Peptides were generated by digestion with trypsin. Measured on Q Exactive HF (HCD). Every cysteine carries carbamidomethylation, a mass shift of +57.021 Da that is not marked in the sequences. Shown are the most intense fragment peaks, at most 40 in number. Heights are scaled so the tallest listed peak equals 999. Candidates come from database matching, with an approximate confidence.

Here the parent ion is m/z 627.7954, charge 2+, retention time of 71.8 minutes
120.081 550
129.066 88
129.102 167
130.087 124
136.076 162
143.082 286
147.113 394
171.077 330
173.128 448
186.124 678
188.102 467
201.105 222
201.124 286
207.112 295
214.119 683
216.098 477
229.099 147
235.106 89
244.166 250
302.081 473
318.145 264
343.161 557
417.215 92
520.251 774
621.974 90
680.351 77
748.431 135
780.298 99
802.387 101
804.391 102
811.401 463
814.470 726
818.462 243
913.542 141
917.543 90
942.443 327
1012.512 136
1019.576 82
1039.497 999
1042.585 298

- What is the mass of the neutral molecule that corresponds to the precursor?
  1253.576 Da, calculated as (m/z − 1.00728) × 2.

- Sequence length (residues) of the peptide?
  Residue count: 10.

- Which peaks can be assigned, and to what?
  147.11 -> y1 | 811.40 -> y6 | 942.44 -> y7 | 1039.50 -> y8 | 520.25 -> y8++ | 216.10 -> b2 | 129.10 -> y1-H2O | 130.09 -> y1-NH3 | 188.10 -> a2 | 136.08 -> imm. Y

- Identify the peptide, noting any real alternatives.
  1) NTPMMEQYLK 0.99

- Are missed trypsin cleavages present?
  No site was missed.